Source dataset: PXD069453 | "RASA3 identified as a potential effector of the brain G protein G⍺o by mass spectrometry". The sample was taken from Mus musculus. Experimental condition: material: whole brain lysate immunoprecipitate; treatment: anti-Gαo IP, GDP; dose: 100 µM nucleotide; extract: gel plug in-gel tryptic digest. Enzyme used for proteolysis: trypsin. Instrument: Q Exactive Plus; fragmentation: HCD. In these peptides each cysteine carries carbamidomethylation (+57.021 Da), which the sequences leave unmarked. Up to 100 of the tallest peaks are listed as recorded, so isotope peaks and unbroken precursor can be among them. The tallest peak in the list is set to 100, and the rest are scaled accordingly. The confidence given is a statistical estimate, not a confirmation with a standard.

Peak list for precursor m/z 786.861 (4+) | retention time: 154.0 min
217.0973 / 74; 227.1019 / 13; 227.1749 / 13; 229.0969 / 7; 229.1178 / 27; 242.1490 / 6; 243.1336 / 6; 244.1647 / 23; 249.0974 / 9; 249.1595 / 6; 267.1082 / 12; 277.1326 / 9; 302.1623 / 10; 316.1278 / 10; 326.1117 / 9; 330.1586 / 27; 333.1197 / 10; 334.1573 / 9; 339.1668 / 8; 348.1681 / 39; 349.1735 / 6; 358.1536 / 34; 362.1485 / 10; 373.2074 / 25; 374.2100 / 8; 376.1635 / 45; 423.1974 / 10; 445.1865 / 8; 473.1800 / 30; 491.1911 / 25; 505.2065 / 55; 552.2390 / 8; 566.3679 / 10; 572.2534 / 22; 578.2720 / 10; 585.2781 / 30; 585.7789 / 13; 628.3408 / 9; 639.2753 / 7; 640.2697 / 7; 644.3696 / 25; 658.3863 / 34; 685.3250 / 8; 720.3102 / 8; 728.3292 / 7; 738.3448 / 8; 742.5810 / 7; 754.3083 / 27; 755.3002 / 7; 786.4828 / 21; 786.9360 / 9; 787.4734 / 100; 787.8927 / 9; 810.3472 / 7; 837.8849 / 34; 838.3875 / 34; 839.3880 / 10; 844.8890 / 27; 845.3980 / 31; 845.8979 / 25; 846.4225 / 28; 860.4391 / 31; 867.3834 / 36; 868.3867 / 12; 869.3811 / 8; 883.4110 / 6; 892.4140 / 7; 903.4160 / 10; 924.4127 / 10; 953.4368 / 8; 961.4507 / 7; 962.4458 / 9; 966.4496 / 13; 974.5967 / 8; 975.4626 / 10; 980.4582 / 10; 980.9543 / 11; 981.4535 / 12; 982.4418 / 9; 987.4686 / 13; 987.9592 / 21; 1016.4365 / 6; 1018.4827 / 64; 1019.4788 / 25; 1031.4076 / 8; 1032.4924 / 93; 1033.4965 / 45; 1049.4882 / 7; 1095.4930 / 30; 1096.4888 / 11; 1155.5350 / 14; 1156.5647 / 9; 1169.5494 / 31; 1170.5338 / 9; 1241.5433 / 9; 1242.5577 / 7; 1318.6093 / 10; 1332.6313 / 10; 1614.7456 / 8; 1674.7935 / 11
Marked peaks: no assignments
Hits: no peptide assigned